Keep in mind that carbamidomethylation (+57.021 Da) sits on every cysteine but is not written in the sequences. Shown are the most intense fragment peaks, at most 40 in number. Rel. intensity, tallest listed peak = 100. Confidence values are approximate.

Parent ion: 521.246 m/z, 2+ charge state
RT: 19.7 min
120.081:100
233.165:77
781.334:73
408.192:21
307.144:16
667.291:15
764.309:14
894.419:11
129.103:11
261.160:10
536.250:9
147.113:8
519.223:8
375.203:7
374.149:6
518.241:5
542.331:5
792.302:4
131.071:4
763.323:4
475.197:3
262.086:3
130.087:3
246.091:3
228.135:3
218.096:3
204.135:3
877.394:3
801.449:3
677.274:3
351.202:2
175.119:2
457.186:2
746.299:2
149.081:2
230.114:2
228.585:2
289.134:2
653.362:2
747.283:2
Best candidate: FINMQTCK [very high]
PTMs: only the fixed ones
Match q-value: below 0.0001
Source protein: TBC1 domain family member 31 (TBC1D31, Q96DN5)
Order not fixed by the main ion series: none
Peak assignments: 147.11 y1 +K | 307.14 y2 +C | 408.19 y3 +T | 536.25 y4 +Q | 667.29 y5 +M | 781.33 y6 +N | 894.42 y7 +I | 261.16 b2 +FI | 375.20 b3 +N | 129.10 y1-18 | 130.09 y1-17 | 289.13 y2-18 | 518.24 y4-18 | 519.22 y4-17 | 763.32 y6-18 | 764.31 y6-17 | 877.39 y7-17 | 233.17 a2 | 218.10 NM-28 internal | 228.14 IN internal | 230.11 QT internal | 246.09 NM internal | 262.09 TC internal | 374.15 NMQ internal | 475.20 NMQT internal | 120.08 imm F

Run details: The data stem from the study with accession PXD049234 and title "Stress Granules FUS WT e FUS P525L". The sample was prepared from Homo sapiens. The study characterises the protein content of stress granules in a neural human cell model carrying wild-type FUS or the ALS-linked FUS P525L mutant. Stress granules induced by arsenite were immunoprecipitated through GFP-tagged G3BP1, with beads-only controls, in triplicate. Conditions of this sample: material: stress granule immunoprecipitate; genotype: FUS P525L; treatment: anti-GFP pull-down (GFP-G3BP1); stress: sodium arsenite 0.5 mM. Proteins were digested with trypsin. Instrument used: Orbitrap Exploris 480. Fragmentation used: HCD.